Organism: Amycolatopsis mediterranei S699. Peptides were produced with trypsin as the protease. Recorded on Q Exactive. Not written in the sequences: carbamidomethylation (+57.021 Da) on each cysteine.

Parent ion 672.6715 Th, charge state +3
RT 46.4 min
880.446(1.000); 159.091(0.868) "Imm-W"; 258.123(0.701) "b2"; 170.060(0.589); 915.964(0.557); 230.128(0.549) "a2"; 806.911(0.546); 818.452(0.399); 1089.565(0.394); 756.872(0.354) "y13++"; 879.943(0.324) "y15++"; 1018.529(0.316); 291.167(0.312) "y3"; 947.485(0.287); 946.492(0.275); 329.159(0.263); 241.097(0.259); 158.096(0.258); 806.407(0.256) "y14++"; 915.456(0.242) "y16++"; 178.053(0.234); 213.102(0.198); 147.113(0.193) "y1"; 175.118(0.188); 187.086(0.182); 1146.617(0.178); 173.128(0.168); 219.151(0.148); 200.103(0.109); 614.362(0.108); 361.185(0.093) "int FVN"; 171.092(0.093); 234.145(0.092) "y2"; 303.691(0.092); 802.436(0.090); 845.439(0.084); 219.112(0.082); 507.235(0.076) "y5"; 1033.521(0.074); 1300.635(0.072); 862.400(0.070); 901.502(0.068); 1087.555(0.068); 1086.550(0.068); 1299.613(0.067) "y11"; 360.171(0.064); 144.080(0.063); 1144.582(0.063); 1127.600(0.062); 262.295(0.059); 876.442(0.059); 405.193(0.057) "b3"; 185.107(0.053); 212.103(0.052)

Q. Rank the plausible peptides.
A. WAFVNVNVRPYYSEGSK, 0.99